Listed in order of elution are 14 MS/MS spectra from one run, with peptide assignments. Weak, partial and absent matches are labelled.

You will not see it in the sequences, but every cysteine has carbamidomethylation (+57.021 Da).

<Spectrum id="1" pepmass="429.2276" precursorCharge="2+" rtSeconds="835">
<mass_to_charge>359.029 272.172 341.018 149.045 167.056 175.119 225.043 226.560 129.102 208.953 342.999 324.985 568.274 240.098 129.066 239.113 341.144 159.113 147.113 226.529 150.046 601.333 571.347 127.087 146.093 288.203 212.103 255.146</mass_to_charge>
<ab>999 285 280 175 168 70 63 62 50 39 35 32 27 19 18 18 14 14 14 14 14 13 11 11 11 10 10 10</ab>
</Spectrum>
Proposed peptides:
1) QQTIDPR	65%
Fragment annotation: 272.17 (y2+), 175.12 (y1+), 568.27 (b5-H2O+), 240.10 (b2-NH3+), 239.11 (b2-H2O+), 341.14 (b3-NH3+), 601.33 (y5+), 255.15 (y2-NH3+)

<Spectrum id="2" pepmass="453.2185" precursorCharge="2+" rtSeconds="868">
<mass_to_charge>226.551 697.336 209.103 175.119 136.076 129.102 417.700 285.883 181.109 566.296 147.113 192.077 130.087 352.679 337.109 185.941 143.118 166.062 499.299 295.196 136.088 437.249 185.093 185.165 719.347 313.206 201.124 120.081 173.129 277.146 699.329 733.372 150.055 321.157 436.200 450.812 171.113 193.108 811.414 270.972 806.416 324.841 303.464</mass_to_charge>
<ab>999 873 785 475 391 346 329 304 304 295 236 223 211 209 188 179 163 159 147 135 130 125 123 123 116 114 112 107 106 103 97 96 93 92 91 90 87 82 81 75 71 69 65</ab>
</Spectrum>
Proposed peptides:
1) AHMEVYR	90%
Fragment annotation: 697.34 (y5+), 209.10 (b2+), 175.12 (y1+), 136.08 (imm Y), 417.70 (y6++), 181.11 (a2+), 566.30 (y4+), 437.25 (y3+), 321.16 (y2-NH3+)

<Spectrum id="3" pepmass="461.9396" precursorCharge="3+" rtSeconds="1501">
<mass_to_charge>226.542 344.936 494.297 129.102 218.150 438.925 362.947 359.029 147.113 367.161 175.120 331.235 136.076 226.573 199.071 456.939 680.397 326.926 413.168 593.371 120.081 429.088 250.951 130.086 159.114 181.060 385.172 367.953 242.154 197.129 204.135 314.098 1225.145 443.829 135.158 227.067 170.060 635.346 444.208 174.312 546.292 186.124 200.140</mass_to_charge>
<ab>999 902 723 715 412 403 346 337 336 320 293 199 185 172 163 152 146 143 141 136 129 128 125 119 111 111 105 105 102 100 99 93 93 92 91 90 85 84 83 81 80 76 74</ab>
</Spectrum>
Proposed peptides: no confident match

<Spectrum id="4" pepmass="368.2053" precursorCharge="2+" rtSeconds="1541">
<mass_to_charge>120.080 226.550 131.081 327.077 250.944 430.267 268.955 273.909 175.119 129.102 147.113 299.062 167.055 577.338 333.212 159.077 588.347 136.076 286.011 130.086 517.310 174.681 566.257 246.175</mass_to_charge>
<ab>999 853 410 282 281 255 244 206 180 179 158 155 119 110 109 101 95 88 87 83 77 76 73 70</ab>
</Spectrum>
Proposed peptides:
1) SAFPVSK	80%
Fragment annotation: 120.08 (imm F), 131.08 (a2+), 430.27 (y4+), 129.10 (y1-H2O+), 147.11 (y1+), 577.34 (y5+), 333.21 (y3+), 159.08 (b2+), 130.09 (y1-NH3+)

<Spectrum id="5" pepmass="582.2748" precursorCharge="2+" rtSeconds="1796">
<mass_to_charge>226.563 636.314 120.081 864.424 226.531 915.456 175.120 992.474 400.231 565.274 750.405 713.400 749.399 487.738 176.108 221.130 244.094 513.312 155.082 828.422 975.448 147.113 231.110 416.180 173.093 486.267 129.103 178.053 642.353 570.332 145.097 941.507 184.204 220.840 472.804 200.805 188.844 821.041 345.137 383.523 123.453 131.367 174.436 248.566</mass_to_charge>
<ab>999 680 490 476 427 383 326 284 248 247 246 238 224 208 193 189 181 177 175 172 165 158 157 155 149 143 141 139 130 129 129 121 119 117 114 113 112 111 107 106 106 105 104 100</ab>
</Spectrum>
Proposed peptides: not identified
A peptide near this m/z would explain some peaks: FTSDAELPQR [z=2] - 175.12 (y1+), 400.23 (y3+), 513.31 (y4+), 642.35 (y5+), 828.42 (y7+), 915.46 (y8+)

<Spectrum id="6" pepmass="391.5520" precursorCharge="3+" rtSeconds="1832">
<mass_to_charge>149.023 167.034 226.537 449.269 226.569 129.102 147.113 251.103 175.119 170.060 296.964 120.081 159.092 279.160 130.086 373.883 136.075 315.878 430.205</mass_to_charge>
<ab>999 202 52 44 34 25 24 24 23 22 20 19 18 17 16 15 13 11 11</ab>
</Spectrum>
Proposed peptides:
1) WKELLGPSSR	35%
Fragment annotation: 175.12 (y1+), 159.09 (imm W), 279.16 (b4++)

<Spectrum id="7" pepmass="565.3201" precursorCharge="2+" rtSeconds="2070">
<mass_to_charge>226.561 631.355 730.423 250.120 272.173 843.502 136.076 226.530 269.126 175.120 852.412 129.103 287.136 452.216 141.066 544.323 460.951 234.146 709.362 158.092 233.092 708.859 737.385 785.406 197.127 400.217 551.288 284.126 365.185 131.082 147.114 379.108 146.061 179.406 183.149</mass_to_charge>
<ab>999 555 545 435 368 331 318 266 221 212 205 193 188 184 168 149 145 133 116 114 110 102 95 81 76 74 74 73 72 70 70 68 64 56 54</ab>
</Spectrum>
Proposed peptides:
1) NTAIEKALNR	55%
Fragment annotation: 730.42 (y6+), 843.50 (y7+), 269.13 (b3-H2O+), 175.12 (y1+), 287.14 (b3+), 158.09 (y1-NH3+), 400.22 (b4+)
Likely interfering peptide: NYDSVVSMSK [z=2] - 147.11 (y1+), 234.15 (y2+), 365.19 (y3+), 452.22 (y4+), 551.29 (y5+), 737.39 (y7+), 852.41 (y8+)

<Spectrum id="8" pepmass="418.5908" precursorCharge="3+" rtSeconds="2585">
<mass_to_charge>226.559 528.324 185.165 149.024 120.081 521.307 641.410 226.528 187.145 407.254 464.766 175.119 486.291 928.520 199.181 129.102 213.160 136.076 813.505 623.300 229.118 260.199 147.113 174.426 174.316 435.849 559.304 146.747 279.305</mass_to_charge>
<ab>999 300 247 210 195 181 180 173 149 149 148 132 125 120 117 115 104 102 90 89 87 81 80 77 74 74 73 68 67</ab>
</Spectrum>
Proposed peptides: none found

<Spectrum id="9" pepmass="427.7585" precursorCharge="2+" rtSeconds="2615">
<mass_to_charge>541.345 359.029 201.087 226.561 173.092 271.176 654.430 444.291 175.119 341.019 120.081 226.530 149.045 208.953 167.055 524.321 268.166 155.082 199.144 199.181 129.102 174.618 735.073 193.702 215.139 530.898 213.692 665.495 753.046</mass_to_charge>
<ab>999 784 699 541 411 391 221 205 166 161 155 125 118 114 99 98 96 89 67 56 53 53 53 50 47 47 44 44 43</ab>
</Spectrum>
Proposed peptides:
1) AELPGLVR	80%
Fragment annotation: 541.35 (y5+), 201.09 (b2+), 173.09 (a2+), 271.18 (y5++), 654.43 (y6+), 444.29 (y4+), 175.12 (y1+), 524.32 (y5-NH3+), 268.17 (int LPG), 155.08 (int PG)

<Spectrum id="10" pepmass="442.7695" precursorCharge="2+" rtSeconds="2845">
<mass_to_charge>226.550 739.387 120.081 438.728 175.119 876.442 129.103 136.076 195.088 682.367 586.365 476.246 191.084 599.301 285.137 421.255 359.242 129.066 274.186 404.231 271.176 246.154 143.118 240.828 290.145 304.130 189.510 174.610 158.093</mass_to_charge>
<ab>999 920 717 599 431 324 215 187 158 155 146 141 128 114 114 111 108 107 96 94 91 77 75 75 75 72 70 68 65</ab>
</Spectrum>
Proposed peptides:
1) AGGLNLLAR	85%
Fragment annotation: 175.12 (y1+), 586.37 (y5+), 359.24 (y3+), 129.07 (b2+), 246.15 (y2+), 158.09 (a3+)
Likely interfering peptide: MSSFHGNFFVR [z=3] - 274.19 (y2+), 421.26 (y3+), 682.37 (y5+), 739.39 (y6+), 876.44 (y7+)

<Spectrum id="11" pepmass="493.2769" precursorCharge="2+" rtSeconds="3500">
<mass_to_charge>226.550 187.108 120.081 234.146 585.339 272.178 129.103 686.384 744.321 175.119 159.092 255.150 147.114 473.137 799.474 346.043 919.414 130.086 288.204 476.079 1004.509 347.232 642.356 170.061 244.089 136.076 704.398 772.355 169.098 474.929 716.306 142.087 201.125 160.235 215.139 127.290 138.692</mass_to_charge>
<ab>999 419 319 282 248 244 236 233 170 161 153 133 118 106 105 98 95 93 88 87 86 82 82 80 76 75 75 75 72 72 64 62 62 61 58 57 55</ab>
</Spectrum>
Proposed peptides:
1) WLTPAELR	90%
Fragment annotation: 585.34 (y5+), 272.18 (a2+), 686.38 (y6+), 175.12 (y1+), 159.09 (imm W), 799.47 (y7+), 288.20 (y2+)

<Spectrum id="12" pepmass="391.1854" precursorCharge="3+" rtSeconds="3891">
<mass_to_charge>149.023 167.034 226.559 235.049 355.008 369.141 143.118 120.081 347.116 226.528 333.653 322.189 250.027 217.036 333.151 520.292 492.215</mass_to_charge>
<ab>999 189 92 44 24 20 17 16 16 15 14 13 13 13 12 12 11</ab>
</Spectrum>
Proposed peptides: not identified

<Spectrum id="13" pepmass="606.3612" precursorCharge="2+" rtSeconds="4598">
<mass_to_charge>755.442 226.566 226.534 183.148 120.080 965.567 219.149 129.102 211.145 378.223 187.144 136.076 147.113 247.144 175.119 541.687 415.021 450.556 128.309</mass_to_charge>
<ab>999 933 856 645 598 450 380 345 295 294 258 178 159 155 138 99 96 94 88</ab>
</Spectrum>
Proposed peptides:
1) FVPIPLEQLR	70%
Fragment annotation: 755.44 (y6+), 183.15 (int PI-CO), 120.08 (imm F), 965.57 (y8+), 219.15 (a2+), 211.15 (int PI), 378.22 (y6++), 247.14 (b2+), 175.12 (y1+)

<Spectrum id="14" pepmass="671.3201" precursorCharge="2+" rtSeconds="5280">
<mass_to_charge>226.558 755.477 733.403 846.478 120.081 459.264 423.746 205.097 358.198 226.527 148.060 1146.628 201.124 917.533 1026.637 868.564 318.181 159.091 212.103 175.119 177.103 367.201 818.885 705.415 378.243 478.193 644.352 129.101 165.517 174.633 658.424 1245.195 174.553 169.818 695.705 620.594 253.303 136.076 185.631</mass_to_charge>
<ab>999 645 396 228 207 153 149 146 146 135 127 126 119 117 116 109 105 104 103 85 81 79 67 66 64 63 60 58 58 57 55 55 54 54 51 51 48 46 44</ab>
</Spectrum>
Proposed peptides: none found
A peptide near this m/z would explain some peaks: RFATVSALAASALPSLVLAR [z=3] - 175.12 (y1+), 658.42 (y6+), 733.40 (b7+), 755.48 (y7+), 846.48 (b8+), 868.56 (y8+), 1026.64 (y10+), 1146.63 (b12+)

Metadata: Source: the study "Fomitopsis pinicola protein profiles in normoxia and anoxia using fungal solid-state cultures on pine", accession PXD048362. Sample source (organism): Fomitopsis pinicola. Proteins were cut into peptides with trypsin. Tandem mass spectra were obtained on Orbitrap Exploris 480.